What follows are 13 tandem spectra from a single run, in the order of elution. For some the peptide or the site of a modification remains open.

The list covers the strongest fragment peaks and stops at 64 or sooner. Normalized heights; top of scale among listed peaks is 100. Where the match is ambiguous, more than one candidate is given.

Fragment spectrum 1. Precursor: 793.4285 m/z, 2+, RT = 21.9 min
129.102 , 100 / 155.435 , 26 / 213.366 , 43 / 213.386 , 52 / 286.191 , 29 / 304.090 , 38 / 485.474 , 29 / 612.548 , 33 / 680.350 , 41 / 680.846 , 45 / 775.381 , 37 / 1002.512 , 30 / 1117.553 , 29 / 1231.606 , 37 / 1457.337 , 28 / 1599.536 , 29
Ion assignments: 775.381 (y7); 1002.512 (y9); 1117.553 (y10); 1231.606 (y11); 680.350 (y12^2); 129.102 (y1-H2O); 680.846 (y12^2 M+1)
Possible identities:
1. LLKNDQVVQEGNTK	0.90
Modified residues: none | Calculated monoisotopic mass: 1584.8471 Da | Order taken from the database: Q6-V7, V8-K14

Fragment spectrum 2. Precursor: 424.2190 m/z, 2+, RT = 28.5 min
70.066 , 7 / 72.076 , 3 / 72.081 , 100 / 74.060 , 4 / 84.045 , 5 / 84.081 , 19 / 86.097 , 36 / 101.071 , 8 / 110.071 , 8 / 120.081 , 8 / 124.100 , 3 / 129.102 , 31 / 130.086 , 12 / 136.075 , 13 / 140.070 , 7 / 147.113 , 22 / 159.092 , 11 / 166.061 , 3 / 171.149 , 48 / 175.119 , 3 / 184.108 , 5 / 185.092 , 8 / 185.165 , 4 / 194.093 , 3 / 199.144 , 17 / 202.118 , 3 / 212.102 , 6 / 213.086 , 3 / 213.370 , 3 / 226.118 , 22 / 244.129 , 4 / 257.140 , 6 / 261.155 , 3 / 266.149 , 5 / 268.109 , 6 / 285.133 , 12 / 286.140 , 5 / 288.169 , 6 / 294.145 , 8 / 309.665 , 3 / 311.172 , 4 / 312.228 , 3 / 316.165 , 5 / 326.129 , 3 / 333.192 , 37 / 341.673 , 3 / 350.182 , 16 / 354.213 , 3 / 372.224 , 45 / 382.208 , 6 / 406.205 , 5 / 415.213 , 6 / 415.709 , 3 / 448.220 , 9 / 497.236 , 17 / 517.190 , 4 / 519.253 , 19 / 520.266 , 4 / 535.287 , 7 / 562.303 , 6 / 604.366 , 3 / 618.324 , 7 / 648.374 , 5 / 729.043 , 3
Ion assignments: 147.113 (y1); 333.192 (y2); 448.220 (y3); 519.253 (y4); 618.324 (y5); 309.665 (y5^2); 129.102 (y1-H2O); 130.086 (y1-NH3); 316.165 (y2-NH3); 212.102 (b2-H2O); 213.086 (b2-NH3); 311.172 (b3-H2O); 382.208 (b4-H2O); 497.236 (b5-H2O); 101.071 (a1); 202.118 (a2); 415.213 (precursor-H2O^2); 415.709 (precursor-NH3^2); 286.140 (VAD internal); 72.081 (imm(V)); 74.060 (imm(T)); 84.045 (imm(Q-NH3)); 84.081 (imm(K-NH3)); 159.092 (imm(W))
Possible identities:
1. QTVADWK	0.95
Modified residues: none | Calculated monoisotopic mass: 846.4236 Da | Order taken from the database: Q1-T2

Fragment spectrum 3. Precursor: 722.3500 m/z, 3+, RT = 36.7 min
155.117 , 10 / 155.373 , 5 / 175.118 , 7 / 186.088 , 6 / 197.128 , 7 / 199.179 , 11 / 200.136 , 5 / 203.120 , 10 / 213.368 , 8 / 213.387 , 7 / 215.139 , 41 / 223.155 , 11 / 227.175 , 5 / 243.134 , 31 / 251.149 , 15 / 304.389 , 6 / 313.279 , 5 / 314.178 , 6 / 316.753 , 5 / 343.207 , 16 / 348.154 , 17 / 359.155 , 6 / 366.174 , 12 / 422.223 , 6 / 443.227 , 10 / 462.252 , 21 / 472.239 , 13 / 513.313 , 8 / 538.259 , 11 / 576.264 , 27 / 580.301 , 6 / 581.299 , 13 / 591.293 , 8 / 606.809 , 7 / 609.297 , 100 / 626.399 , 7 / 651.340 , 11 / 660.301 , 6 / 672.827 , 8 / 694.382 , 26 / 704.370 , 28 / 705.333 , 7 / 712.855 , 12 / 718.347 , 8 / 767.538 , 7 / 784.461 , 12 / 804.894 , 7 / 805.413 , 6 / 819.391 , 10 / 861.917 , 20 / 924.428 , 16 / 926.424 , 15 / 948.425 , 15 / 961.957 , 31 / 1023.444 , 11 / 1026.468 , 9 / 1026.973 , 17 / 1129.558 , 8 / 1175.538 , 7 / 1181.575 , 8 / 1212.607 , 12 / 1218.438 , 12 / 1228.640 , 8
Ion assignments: 422.223 (y4); 924.428 (y9); 1181.575 (y11); 591.293 (y11^2); 804.894 (y15^2); 861.917 (y16^2); 926.424 (y17^2); 961.957 (y18^2); 1026.468 (y19^2); 243.134 (b2); 215.139 (a2); 1026.973 (y19^2 M+1)
Possible identities:
1. IEAENANEIKEGTGTWSTSK	0.90
Modified residues: none | Calculated monoisotopic mass: 2164.0284 Da | Order taken from the database: A6-I9, K10-E11, G12-W16, S17-K20

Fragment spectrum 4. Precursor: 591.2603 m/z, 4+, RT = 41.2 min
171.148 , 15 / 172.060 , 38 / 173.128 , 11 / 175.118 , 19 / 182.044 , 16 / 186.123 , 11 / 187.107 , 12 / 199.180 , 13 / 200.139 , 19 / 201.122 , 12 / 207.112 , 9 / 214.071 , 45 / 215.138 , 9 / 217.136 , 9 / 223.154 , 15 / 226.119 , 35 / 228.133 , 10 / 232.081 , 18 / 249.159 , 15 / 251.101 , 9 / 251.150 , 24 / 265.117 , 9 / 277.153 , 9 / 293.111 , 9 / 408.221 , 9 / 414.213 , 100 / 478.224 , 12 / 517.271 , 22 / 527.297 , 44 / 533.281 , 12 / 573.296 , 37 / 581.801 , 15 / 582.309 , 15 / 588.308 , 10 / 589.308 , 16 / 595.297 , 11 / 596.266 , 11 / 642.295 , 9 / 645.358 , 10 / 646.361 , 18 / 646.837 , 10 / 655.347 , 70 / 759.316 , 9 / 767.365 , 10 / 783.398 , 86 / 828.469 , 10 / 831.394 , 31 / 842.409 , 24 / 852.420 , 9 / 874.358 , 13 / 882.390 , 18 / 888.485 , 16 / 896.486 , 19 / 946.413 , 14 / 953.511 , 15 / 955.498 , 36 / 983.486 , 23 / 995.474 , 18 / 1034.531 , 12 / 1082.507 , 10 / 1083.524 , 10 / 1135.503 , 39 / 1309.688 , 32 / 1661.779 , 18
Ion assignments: none made
Possible identities: not identified

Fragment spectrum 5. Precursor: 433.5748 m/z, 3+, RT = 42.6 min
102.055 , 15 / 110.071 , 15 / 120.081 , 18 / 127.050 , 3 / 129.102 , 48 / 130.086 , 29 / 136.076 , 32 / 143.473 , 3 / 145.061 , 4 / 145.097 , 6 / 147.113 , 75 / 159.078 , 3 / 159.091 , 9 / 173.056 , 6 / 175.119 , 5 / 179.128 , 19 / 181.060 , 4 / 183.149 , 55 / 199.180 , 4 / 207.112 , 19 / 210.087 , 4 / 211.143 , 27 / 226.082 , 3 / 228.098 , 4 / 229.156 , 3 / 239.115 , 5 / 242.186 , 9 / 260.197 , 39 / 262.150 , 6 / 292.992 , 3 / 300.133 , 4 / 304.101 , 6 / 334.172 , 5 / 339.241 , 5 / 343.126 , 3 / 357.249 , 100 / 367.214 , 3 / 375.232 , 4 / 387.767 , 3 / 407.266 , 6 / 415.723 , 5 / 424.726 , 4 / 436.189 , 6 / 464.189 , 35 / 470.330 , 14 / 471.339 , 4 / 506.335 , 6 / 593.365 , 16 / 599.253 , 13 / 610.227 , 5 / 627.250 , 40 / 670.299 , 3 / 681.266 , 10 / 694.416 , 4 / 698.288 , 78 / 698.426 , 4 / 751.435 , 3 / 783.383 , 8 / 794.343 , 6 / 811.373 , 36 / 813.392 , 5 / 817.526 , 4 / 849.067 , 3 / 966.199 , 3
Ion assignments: 147.113 (y1); 260.197 (y2); 357.249 (y3); 179.128 (y3^2); 470.330 (y4); 129.102 (y1-H2O); 130.086 (y1-NH3); 242.186 (y2-H2O); 339.241 (y3-H2O); 226.082 (b2-H2O); 464.189 (b4-H2O); 627.250 (b5-H2O); 698.288 (b6-H2O); 811.373 (b7-H2O); 102.055 (a1); 183.149 (IP-CO internal); 211.143 (IP internal); 239.115 (TH internal); 110.071 (imm(H)); 136.076 (imm(Y))
Possible identities:
1. ENTHYALIPLK	0.95
Modified residues: none | Calculated monoisotopic mass: 1297.7030 Da | Order taken from the database: E1-L7

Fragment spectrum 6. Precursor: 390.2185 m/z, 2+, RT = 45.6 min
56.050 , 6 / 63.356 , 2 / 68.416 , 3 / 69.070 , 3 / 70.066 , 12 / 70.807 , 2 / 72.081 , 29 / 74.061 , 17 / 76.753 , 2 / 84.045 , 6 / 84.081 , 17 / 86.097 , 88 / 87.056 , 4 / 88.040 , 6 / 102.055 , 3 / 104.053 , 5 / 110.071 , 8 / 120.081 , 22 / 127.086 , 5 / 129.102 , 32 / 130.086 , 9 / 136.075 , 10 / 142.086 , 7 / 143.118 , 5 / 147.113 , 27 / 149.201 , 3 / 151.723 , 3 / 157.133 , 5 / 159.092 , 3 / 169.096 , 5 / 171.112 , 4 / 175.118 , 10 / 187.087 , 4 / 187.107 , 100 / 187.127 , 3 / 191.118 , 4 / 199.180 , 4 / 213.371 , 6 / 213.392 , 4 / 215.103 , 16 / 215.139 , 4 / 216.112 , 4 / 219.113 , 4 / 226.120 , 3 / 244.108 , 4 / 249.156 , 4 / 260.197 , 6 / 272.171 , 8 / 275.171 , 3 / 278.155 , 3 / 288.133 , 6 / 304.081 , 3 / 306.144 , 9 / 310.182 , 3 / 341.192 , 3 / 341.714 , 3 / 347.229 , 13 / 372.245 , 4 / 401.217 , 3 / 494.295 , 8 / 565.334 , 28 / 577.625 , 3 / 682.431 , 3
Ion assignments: 147.113 (y1); 260.197 (y2); 347.229 (y3); 494.295 (y4); 565.334 (y5); 215.103 (b2); 129.102 (y1-H2O); 130.086 (y1-NH3); 88.040 (a1); 187.107 (a2); 143.118 (VA-CO internal); 171.112 (VA internal); 191.118 (AF-CO internal); 219.113 (AF internal); 288.133 (AFS-H2O internal); 306.144 (AFS internal); 72.081 (imm(V)); 84.081 (imm(K-NH3)); 86.097 (imm(L/I)); 120.081 (imm(F))
Possible identities:
1. DVAFSLK	0.85
Modified residues: none | Calculated monoisotopic mass: 778.4225 Da | Order taken from the database: D1-V2

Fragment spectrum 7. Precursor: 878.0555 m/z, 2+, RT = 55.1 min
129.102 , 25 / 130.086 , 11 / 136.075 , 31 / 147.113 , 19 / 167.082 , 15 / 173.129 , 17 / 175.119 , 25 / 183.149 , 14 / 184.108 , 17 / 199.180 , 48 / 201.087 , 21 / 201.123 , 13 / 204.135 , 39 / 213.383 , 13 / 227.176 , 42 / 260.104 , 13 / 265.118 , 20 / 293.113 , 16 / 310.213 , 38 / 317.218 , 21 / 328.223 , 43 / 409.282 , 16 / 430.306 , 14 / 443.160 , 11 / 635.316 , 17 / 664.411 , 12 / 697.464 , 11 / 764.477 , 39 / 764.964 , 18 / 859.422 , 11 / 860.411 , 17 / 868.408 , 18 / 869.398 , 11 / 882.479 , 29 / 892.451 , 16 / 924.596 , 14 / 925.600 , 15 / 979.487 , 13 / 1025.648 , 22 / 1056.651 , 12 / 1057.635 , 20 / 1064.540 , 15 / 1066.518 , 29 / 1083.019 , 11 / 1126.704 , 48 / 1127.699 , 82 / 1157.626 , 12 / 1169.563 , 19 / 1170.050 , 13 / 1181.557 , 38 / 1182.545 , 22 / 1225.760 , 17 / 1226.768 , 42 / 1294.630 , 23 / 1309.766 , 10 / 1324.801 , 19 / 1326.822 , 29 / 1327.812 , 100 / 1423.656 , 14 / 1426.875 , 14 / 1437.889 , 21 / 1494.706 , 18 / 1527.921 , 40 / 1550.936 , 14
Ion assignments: none made
Possible identities: not identified
A peptide near this m/z would explain some peaks: LITVTVTTARPGIIIGK [z=2] - 147.113 (y1); 204.135 (y2); 227.176 (b2); 317.218 (y3); 328.223 (b3); 430.306 (y4); 697.464 (y7); 924.596 (y9); 1025.648 (y10); 1225.760 (y12)

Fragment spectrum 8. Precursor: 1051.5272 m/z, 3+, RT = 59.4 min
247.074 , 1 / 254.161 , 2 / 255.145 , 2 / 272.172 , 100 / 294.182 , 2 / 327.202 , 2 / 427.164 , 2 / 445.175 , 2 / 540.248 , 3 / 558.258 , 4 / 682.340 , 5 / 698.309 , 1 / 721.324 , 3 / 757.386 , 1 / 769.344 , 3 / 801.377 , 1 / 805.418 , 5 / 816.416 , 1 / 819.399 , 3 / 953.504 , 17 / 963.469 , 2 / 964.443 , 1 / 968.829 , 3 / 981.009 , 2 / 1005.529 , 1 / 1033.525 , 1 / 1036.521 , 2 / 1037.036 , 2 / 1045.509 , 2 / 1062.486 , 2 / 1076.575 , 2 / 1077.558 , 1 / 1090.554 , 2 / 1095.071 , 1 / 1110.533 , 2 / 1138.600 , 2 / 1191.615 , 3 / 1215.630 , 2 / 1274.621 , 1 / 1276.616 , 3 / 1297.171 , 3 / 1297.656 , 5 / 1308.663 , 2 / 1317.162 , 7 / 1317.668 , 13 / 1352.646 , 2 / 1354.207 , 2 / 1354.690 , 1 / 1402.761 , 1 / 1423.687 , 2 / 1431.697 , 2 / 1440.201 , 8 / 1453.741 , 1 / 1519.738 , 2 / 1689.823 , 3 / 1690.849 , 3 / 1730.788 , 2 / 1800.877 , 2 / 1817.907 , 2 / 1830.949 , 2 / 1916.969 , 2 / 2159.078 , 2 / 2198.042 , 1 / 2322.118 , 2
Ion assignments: none made
Possible identities: no reliable match

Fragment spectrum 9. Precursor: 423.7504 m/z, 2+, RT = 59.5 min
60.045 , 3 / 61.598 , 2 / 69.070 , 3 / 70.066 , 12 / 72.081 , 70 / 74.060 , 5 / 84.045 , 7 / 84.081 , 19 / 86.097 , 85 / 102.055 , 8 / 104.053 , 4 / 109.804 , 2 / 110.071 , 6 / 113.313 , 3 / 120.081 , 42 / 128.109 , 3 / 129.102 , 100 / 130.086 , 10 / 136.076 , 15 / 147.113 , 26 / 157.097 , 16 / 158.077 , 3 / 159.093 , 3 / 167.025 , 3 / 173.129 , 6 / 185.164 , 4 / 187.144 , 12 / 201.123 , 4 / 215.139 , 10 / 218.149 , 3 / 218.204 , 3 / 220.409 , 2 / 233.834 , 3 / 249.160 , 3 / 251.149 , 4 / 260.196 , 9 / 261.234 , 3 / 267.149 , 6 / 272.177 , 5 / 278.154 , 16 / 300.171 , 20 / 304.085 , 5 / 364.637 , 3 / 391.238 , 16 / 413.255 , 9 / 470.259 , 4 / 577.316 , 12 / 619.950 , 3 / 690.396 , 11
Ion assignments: 147.113 (y1); 278.154 (y2); 391.238 (y3); 577.316 (y4); 690.396 (y5); 157.097 (b2); 130.086 (y1-NH3); 129.102 (a2); 272.177 (LW-CO internal); 300.171 (LW internal); 413.255 (LWL internal); 72.081 (imm(V)); 84.081 (imm(K-NH3)); 86.097 (imm(L/I)); 104.053 (imm(M)); 159.093 (imm(W))
Possible identities:
1. GVLWLMK	0.90
Modified residues: none | Calculated monoisotopic mass: 845.4833 Da | Order taken from the database: G1-V2

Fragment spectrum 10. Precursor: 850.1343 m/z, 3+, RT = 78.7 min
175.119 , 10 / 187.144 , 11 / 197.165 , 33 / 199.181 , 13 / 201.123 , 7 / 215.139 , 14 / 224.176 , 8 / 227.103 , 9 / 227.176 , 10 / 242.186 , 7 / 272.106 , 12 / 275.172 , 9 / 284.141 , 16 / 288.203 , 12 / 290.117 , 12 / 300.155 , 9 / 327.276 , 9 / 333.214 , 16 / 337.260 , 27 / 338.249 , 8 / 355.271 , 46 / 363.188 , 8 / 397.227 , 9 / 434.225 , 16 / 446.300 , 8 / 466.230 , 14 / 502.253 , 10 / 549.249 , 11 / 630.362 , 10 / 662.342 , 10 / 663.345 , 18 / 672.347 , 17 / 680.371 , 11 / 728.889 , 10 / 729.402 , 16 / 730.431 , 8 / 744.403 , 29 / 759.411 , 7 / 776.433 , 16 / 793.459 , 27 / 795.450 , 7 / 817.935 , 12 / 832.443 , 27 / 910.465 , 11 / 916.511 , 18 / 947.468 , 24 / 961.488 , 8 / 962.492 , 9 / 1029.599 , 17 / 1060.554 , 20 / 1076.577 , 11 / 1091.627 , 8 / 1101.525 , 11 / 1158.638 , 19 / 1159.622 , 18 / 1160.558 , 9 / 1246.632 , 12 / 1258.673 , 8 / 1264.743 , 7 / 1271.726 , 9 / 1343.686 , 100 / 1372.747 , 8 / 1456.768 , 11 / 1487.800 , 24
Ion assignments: none made
Possible identities: none found
A peptide near this m/z would explain some peaks: KLLPWIDGLLDASEK [z=2] - 242.186 (b2); 355.271 (b3); 363.188 (y3); 434.225 (y4); 549.249 (y5); 832.443 (y8); 947.468 (y9); 1060.554 (y10); 1246.632 (y11); 1343.686 (y12); 1456.768 (y13)

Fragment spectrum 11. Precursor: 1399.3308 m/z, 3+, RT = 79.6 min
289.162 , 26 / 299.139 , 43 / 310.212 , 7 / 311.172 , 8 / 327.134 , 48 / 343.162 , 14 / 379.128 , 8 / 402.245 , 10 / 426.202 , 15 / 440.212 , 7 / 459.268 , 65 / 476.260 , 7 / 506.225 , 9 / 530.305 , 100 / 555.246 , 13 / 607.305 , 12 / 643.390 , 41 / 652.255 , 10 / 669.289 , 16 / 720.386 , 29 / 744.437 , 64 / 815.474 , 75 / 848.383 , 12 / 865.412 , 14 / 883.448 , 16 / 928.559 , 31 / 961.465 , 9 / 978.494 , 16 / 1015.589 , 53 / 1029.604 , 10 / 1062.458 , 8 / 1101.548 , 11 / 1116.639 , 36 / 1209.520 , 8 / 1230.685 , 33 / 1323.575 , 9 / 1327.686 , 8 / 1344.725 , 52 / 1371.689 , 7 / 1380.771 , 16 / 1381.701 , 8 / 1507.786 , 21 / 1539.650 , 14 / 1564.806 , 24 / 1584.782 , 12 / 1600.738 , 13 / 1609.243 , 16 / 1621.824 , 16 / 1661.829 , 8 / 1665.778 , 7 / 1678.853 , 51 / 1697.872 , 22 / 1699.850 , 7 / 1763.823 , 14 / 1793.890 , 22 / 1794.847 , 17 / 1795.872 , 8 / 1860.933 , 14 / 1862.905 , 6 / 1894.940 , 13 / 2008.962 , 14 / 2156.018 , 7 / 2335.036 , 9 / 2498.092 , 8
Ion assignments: none made
Possible identities: none found

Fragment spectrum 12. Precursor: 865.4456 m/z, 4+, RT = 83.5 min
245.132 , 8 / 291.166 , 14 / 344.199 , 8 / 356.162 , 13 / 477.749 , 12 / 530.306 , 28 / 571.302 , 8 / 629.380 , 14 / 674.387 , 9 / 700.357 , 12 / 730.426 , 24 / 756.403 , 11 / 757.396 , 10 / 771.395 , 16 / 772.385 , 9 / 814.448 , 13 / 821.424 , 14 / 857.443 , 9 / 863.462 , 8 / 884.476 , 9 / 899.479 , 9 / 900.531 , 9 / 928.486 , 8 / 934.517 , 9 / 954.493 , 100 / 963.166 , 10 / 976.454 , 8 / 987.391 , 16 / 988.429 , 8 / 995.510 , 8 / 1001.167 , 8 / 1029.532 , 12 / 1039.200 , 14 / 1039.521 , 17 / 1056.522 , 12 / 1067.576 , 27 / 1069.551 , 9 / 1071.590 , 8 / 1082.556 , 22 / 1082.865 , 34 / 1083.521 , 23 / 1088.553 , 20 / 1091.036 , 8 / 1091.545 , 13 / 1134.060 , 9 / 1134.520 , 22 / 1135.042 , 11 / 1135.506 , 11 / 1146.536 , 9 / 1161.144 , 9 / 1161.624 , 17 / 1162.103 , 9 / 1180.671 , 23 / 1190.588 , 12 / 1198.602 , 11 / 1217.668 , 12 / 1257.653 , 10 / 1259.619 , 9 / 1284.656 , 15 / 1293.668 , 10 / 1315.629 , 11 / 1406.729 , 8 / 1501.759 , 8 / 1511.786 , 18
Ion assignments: none made
Possible identities: unidentified

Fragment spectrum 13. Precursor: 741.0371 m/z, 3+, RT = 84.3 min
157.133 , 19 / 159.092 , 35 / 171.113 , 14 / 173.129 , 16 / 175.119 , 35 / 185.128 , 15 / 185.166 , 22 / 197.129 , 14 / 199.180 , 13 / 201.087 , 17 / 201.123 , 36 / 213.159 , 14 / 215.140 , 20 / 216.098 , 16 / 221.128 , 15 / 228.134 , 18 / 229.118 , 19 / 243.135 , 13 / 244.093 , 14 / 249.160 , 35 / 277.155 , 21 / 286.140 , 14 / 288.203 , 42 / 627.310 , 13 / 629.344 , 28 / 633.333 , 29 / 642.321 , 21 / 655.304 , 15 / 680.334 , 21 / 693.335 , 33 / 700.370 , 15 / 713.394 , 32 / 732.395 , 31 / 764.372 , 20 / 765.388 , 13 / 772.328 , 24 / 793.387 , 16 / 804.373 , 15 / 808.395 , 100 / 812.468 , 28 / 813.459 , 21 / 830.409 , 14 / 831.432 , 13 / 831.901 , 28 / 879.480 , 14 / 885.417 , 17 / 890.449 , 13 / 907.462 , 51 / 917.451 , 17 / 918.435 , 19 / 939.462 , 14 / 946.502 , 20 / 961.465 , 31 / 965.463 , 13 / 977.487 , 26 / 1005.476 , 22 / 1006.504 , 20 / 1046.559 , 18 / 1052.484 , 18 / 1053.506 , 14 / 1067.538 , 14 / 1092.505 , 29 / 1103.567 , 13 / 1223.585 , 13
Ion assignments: none made
Possible identities: unassigned

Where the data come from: Organism: Maribacter sp. MAR_2009_72. The study asks how particle-associated Maribacter strains degrade laminarin without a canonical polysaccharide utilization locus. Maribacter sp. MAR_2009_72 was grown on limiting casamino acids alone or with added laminarin, glucose or galactose, in triplicate cultures, and whole-cell proteomes were compared. Conditions of this sample: strain: MAR_2009_72 (DSM 29384); material: cells; medium: HaHa_100V with 0.3 g/L casamino acids; treatment: galactose; dose: 2 g/L; time: harvest at OD600 0.25. Digestion was done with trypsin. The mass spectrometer used was Q Exactive HF, with HCD as the fragmentation method.